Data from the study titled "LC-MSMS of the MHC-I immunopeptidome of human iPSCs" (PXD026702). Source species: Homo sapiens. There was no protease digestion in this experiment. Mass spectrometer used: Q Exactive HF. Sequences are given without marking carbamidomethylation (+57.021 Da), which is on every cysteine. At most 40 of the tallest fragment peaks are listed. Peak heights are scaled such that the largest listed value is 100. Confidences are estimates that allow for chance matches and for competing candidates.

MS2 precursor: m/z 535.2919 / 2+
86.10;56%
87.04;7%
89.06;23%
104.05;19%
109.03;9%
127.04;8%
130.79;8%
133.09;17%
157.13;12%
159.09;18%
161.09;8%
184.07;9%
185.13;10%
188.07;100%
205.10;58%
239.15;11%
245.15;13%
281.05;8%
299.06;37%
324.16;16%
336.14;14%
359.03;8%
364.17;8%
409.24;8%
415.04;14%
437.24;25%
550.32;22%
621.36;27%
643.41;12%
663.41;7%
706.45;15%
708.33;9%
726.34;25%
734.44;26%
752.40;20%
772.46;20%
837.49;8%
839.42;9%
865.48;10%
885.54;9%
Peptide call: LPPELLAMW, 99%
Mods: none | Elemental formula: C52H80N10O12S | Theoretical neutral mass: 1068.5678 Da | Precursor error: +1.4 ppm | Taxon: Homo sapiens | Precursor neutral mass: 1068.569 Da | Order not fixed by the main ion series: L1-E4
Fragment ions:
  205.10 y1
  86.10 imm L/I
  621.36 int. PPELLA
  734.44 b7
  437.24 b4
  550.32 b5
  104.05 imm M
  159.09 imm W
  324.16 int. PPE
  706.45 a7
  336.14 y2
  865.48 b8
  837.49 a8
  409.24 a4
  663.41 b6